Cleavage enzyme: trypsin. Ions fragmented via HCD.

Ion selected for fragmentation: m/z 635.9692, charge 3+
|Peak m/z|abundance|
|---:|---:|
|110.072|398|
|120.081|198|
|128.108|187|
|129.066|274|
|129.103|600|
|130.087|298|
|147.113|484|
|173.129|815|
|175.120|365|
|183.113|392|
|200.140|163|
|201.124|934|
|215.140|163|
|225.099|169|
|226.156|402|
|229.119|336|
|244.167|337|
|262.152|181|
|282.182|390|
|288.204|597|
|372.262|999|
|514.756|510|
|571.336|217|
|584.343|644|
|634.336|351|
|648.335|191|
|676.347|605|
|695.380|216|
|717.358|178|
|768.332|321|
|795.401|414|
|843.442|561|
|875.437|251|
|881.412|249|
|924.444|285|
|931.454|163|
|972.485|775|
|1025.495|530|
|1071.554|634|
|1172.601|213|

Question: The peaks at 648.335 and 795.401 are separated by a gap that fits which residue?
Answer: It works out to 147.066, which fits phenylalanine (F) (residue mass 147.068).

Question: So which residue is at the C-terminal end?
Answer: Lysine, written K.

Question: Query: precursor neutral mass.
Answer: 1904.886 Da, which is the difference m/z − 1.00728 multiplied by 3.

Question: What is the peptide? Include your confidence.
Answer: AGQESHSAITEFDRTEK
Match confidence: almost certain, 99%

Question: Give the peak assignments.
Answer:
- y1-H2O, 129.103
- y8, 1025.495
- y1, 147.113
- y6, 795.401
- immonium H, 110.072
- b8, 768.332
- y1-NH3, 130.087
- y7, 924.444
- b2, 129.066
- b9, 881.412
- immonium F, 120.081
- y5, 648.335
- y12++, 717.358

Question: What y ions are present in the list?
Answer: y1, y5, y6, y7, y8 and y12.

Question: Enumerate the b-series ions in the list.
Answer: b2, b8 and b9.

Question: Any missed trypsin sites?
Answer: 1, after R14.

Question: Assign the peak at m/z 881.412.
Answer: The peak at m/z 881.412 is assigned to b9, which represents the first 9 residues (AGQESHSAI), charge 1+.